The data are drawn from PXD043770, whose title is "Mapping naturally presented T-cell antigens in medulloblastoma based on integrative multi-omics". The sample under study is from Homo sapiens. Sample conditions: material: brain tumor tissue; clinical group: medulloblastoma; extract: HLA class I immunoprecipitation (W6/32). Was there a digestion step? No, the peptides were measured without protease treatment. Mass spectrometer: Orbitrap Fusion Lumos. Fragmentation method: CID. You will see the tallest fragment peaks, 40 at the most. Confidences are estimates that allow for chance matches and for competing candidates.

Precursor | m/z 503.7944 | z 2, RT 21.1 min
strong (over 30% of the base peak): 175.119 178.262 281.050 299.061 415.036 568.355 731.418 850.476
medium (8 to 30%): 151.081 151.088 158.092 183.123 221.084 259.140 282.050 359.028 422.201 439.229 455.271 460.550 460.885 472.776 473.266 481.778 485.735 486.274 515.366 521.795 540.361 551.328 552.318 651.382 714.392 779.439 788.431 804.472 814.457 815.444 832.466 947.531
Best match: RAQVIYTR
Confidence: near certain
Calculated mass: 1005.5720 Da
Bonds covered: 7 of 7
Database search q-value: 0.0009
Species: Homo sapiens
Precursor neutral mass: 1005.574 Da
Fragment assignments: 568.36: b5, 731.42: b6, 850.48: y7, 175.12: y1, 832.47: b7, 779.44: y6, 455.27: b4, 422.20: y3-NH3, 714.39: b6-NH3, 551.33: b5-NH3, 259.14: y2-NH3, 651.38: y5, 540.36: a5, 814.46: b7-H2O, 804.47: a7, 552.32: y4, 815.44: b7-NH3, 439.23: y3, 158.09: y1-NH3